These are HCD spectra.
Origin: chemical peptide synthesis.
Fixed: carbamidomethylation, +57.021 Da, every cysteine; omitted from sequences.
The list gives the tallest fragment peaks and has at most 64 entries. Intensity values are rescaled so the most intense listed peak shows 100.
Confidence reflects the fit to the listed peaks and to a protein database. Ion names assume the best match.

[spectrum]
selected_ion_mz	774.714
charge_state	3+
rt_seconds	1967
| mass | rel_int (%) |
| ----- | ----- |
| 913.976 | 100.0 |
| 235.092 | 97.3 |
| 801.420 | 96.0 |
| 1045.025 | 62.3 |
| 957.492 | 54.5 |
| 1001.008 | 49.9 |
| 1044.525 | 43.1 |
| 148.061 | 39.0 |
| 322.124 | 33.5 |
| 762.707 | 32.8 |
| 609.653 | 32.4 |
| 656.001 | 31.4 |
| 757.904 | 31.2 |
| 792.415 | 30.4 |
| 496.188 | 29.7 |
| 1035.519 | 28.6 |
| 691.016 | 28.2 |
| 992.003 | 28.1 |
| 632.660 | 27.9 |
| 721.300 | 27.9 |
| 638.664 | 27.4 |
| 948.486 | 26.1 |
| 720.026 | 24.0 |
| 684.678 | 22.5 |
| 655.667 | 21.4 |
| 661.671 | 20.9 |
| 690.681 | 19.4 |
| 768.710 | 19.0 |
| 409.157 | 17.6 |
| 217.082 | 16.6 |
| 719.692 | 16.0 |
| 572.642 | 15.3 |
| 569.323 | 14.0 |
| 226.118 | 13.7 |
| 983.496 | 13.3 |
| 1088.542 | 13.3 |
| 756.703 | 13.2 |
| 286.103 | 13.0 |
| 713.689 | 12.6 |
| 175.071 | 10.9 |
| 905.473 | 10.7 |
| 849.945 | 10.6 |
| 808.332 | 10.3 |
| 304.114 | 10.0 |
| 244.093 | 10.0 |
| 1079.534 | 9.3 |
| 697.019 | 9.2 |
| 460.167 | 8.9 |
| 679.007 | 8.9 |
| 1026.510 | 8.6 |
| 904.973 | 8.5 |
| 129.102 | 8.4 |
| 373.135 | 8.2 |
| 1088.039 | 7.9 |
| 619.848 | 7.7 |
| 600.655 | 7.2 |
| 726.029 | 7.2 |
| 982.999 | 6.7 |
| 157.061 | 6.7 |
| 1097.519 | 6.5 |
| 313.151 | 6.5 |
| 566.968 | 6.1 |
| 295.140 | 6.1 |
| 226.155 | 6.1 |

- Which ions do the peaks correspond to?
  148.06: y1 | 157.06: int SS-18 | 175.07: int SS | 217.08: y2-18 | 226.12: int PQ | 226.16: b2 | 235.09: y2 | 295.14: int SPQ-18 | 304.11: y3-18 | 313.15: int SPQ | 322.12: y3 | 409.16: y4 | 496.19: y5 | 569.32: b10^2 | 619.85: b11^2 | 721.30: y7 | 757.90: b13^2 | 768.71: p-18^3 | 792.42: b14-18^2 | 801.42: b14^2 | 808.33: y8 | 849.95: b15^2 | 904.97: b16-18^2 | 905.47: b16-18^2 M+1 | 913.98: b16^2 | 948.49: b17-18^2 | 957.49: b17^2 | 992.00: b18-18^2 | 1001.01: b18^2 | 1035.52: b19-18^2 | 1044.53: b19^2 | 1045.03: b19^2 M+1 | 1079.53: b20-17^2 | 1088.04: b20^2 | 1088.54: b20^2 M+1 | 1097.52: y20^2

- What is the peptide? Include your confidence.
  KPTTSKFPHLTFESPQSSSSE
How sure: 0.99

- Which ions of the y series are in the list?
  y1, y2, y3, y4, y5, y7, y8 and y20.